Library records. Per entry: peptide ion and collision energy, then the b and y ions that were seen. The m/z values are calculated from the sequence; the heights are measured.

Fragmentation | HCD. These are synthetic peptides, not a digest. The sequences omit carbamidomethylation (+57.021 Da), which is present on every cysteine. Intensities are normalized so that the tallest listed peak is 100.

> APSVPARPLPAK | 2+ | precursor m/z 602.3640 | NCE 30
147.113 7 y1
169.097 10 b2
218.150 1 y2
256.129 16 b3
315.203 11 y3
355.198 12 b4
425.269 10 y8(2+)
445.266 1 b9(2+)
474.803 4 y9(2+)
493.793 1 b10(2+)
518.319 4 y10(2+)
525.340 1 y5
529.311 1 b11(2+)
566.846 28 y11(2+)
679.389 2 b7
681.441 1 y6
752.478 2 y7
849.531 100 y8
889.525 12 b9
948.599 6 y9
1035.631 20 y10
1057.615 5 b11
1132.684 1 y11

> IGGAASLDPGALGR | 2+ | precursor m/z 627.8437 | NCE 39
171.113 8 b2
175.119 5 y1
228.134 20 b3
232.140 3 y2
299.171 4 b4
343.185 1 y7(2+)
345.224 2 y3
370.208 1 b5
416.262 1 y4
457.241 1 b6
473.283 2 y5
570.336 100 y6
685.352 4 b8
685.363 4 y7
798.447 2 y8
885.479 6 y9
956.516 4 y10
1027.553 1 y11
1084.575 1 y12
1141.596 3 y13

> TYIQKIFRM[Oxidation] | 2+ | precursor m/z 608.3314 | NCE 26
166.053 100 y1
265.118 82 b2
322.154 10 y2
378.202 24 b3
419.734 7 y6(2+)
469.223 32 y3
476.276 80 y7(2+)
506.261 11 b4
525.808 29 b8(2+)
557.807 19 y8(2+)
582.307 57 y4
634.356 6 b5
710.402 60 y5
747.440 17 b6
838.460 60 y6
951.544 40 y7

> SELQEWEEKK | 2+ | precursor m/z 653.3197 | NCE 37
147.113 16 y1
217.082 100 b2
275.208 30 y2
330.166 13 b3
360.190 1 y5(2+)
404.250 17 y3
424.711 1 y6(2+)
458.225 2 b4
488.740 2 y7(2+)
533.293 15 y4
545.282 5 y8(2+)
587.267 3 b5
609.804 1 y9(2+)
719.372 28 y5
773.346 1 b6
848.415 32 y6
902.389 1 b7
976.473 18 y7
1089.557 16 y8

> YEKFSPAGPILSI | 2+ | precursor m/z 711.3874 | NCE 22
132.102 8 y1
219.134 100 y2
293.113 31 b2
332.218 42 y3
421.208 14 b3
440.714 2 b8(2+)
445.302 1 y4
489.240 21 b9(2+)
542.355 18 y5
545.782 56 b10(2+)
565.334 2 y11(2+)
568.277 12 b4
599.376 21 y6
602.324 77 b11(2+)
629.856 3 y12(2+)
645.840 61 b12(2+)
655.309 54 b5
670.413 2 y7
752.361 3 b6
767.466 43 y8
823.398 17 b7
854.498 8 y9
880.420 14 b8
977.473 1 b9
1001.567 7 y10
1090.557 42 b10
1129.662 13 y11
1203.641 35 b11
1258.704 1 y12
1290.673 3 b12

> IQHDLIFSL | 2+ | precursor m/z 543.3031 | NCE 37
110.071 16 imm(H)
132.102 63 y1
219.134 90 y2
242.150 6 b2
247.622 2 b4(2+)
304.164 2 b5(2+)
379.209 18 b3
434.240 1 b7(2+)
494.236 85 b4
607.320 100 b5
720.404 32 b6
867.472 4 b7
954.504 1 b8

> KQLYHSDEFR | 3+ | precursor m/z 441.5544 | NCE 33
175.119 51 y1
226.119 12 y3(2+)
257.161 3 b2
322.187 49 y2
335.687 10 b5(2+)
379.203 3 b6(2+)
395.678 57 y6(2+)
451.230 40 y3
477.209 18 y7(2+)
533.308 13 b4
533.751 18 y8(2+)
566.257 31 y4
597.781 15 y9(2+)
653.289 100 y5
790.348 28 y6
953.411 19 y7

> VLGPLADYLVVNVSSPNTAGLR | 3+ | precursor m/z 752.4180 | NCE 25
175.119 7 y1
213.160 12 b2
270.181 4 b3
345.224 7 y3
364.706 15 y7(2+)
408.222 8 y8(2+)
480.318 2 b5
558.294 4 y11(2+)
607.828 4 y12(2+)
631.352 4 y6
728.405 52 y7
815.437 36 y8
829.445 14 b8
902.469 100 y9
942.529 25 b9
1001.537 14 y10
1022.047 5 y20(2+)
1041.598 39 b10
1078.589 11 y21(2+)
1115.580 16 y11
1140.666 17 b11
1254.709 14 b12

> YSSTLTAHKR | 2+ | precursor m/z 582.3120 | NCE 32
175.119 60 y1
440.273 39 y3
457.264 69 y8(2+)
500.780 33 y9(2+)
612.358 100 y5
725.442 70 y6
826.489 46 y7
913.521 72 y8
1000.553 51 y9

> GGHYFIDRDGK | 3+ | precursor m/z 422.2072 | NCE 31
115.050 7 b2
147.113 28 y1
204.134 89 y2
238.135 16 y4(2+)
252.109 100 b3
319.161 3 y3
352.190 10 y6(2+)
415.172 34 b4
425.725 41 y7(2+)
473.730 5 b8(2+)
475.262 16 y4
507.256 55 y8(2+)
531.244 52 b9(2+)
559.754 16 b10(2+)
562.241 29 b5
575.786 13 y9(2+)
590.289 58 y5
675.325 7 b6
703.373 54 y6
850.442 25 y7
1013.505 5 y8

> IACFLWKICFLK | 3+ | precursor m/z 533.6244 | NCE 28
147.113 6 y1
185.128 12 b2
260.197 2 y2
345.159 2 b3
404.741 1 y6(2+)
407.265 1 y3
492.228 2 b4
497.781 3 y7(2+)
554.323 5 y8(2+)
567.296 4 y4
605.312 1 b5
627.857 14 y9(2+)
680.380 6 y5
707.872 68 y10(2+)
743.391 100 y11(2+)
791.391 1 b6
808.475 6 y6
919.486 1 b7
994.554 8 y7
1107.638 4 y8
1254.707 2 y9
1339.669 1 b10

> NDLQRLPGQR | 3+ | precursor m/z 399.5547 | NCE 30
175.119 29 y1
229.130 14 y4(2+)
230.077 16 b2
303.178 3 y2
314.164 3 b5(2+)
343.161 5 b3
360.199 21 y3
363.722 25 y6(2+)
419.233 35 b7(2+)
427.751 96 y7(2+)
457.252 95 y4
484.293 100 y8(2+)
541.807 58 y9(2+)
570.336 13 y5
627.321 8 b5
837.458 3 b7